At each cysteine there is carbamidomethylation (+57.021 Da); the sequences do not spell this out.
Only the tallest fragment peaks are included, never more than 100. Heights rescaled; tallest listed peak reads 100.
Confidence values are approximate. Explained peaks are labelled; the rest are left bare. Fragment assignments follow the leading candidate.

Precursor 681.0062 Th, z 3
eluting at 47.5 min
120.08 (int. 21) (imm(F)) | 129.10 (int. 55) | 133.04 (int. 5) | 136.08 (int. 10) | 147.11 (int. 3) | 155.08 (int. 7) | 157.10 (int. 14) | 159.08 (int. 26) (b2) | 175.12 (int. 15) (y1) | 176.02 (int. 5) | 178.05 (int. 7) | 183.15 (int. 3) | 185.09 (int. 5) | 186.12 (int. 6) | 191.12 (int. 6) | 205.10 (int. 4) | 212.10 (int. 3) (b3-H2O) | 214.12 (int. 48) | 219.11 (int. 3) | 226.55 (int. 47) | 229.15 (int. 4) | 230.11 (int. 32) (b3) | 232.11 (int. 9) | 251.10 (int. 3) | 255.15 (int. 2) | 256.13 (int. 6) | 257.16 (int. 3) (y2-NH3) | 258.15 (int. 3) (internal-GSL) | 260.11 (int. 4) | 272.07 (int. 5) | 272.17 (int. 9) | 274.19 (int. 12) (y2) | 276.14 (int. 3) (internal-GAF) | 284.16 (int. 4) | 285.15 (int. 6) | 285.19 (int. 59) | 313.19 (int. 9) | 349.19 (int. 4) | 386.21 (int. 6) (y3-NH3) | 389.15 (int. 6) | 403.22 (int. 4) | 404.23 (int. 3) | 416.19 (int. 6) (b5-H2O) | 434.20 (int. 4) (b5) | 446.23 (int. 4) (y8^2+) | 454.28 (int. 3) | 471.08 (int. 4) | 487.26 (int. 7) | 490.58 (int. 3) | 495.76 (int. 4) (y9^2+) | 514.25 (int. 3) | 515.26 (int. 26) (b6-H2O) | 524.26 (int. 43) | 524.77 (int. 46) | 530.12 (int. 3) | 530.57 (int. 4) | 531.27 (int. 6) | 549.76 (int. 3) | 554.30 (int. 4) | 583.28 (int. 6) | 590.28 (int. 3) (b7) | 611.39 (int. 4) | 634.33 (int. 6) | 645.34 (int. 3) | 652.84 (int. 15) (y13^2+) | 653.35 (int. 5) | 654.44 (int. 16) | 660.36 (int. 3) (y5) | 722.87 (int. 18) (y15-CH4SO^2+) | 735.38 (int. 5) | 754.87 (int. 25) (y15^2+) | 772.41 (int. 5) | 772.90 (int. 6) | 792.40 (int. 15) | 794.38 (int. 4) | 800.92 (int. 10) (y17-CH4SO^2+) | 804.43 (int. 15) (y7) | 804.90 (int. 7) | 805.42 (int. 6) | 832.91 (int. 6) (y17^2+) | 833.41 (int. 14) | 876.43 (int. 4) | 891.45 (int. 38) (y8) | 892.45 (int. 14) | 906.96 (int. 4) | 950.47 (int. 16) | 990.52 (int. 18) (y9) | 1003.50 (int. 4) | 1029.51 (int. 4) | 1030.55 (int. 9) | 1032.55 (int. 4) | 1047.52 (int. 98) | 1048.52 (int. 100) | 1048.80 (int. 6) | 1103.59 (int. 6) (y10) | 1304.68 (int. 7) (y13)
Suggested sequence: TGAFGVGM(ox)GGSLVSGSKEEVR
Match probability: 0.99
Modified residues: oxidation on M8; Calculated monoisotopic mass: 2039.9946 Da; Error: +1.1 ppm; Share of listed intensity explained: 28%; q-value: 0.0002; Source protein: 2-keto-3-deoxy-phosphogluconate aldolase (Ferpe_0136, H9U9U8); Protein positions: 172-192; Residues the ladder does not order: T1-G2, G9-S11, G15-S16, K17-E19
Looks chimeric with: VGGVPGTGTFTNPR (2+), giving 157.10 b2; 214.12 b3; 272.17 y2; 313.19 b4; 487.26 y4; 634.33 y5; 735.38 y6; 792.40 y7; 950.47 y9; 1047.52 y10

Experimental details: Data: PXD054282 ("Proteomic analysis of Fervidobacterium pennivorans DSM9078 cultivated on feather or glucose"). Taxonomy: Fervidobacterium pennivorans DSM 9078. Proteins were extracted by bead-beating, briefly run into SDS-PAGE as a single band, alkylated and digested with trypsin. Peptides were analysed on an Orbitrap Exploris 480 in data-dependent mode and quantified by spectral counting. Peptides were generated by digestion with trypsin. Instrument: Orbitrap Exploris 480.